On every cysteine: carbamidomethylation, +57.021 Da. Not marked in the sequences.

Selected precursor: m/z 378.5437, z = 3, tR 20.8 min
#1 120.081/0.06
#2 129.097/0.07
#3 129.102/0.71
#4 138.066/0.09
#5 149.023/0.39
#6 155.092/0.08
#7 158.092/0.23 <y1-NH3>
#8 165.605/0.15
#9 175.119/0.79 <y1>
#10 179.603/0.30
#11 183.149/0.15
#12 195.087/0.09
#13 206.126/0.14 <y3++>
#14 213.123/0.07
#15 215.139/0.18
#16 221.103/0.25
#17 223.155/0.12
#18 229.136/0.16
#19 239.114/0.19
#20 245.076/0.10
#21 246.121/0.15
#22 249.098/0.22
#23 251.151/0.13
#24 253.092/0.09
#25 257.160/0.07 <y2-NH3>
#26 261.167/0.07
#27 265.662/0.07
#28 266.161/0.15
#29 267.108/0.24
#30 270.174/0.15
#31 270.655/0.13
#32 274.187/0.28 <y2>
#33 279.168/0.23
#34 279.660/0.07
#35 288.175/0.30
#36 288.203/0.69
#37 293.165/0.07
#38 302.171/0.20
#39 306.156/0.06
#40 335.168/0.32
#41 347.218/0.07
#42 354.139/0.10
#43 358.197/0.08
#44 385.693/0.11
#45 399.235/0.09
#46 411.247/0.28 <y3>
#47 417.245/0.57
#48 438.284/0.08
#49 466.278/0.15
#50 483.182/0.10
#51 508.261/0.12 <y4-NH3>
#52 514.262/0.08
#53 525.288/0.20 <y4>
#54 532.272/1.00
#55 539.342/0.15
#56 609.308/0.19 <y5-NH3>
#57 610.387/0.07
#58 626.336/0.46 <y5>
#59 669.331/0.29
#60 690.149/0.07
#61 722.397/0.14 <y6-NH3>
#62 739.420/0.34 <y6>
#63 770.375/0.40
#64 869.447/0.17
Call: KEHLTNHVR
Match confidence: 99%
Modifications: none; Molecular formula: C48H80N18O14; Calculated mass: 1132.6101 Da; Bond coverage: 6 of 8; Precursor neutral mass: 1132.609 Da
Apparently also in the isolation window: HKVTHDELR (3+), giving b2 266.161; y2 288.203; y3 417.245; b4 466.278; y4 532.272; y5 669.331; y6 770.375; y7 869.447

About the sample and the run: Peptides were produced with trypsin as the protease. Measured on Orbitrap Fusion.